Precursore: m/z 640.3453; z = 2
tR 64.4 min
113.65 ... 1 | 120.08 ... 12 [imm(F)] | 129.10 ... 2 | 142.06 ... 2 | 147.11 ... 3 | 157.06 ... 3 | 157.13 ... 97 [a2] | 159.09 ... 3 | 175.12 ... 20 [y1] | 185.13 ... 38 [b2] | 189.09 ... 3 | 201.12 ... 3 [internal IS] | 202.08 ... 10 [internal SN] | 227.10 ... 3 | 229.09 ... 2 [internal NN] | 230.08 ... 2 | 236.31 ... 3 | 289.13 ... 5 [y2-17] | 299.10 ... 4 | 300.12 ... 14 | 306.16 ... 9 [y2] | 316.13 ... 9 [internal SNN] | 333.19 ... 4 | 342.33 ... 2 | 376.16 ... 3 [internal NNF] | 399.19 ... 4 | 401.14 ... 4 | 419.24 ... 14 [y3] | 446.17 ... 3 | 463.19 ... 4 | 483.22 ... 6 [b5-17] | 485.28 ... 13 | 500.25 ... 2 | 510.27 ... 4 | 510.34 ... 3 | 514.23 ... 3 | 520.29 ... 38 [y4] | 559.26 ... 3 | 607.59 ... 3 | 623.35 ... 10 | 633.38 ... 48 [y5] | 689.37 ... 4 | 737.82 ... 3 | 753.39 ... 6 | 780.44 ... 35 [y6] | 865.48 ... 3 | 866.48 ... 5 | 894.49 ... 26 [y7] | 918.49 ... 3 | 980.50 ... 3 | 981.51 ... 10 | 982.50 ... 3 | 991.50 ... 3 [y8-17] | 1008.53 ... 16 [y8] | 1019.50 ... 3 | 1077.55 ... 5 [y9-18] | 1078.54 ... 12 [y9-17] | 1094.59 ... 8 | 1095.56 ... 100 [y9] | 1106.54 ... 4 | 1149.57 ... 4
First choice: AISNNFLTLMR
Probability: 99%
Modified residues: none | Molecular formula: C56H94N16O16S | Theoretical neutral mass: 1278.6754 Da | Precursor mass error: +0.5 ppm | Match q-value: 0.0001 | Residues the ladder does not order: A1-I2

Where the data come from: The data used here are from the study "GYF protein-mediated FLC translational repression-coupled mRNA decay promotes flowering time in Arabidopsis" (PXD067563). Origin (species): Arabidopsis thaliana. Conditions of this sample: material: seedlings; time: 1 week old; genotype: wild type; treatment: GFP-Trap pull-down; extract: GFP-Trap immunoprecipitate, on-bead digest. Peptides were generated by digestion with trypsin. The instrument was Orbitrap Eclipse, and the fragmentation method was HCD.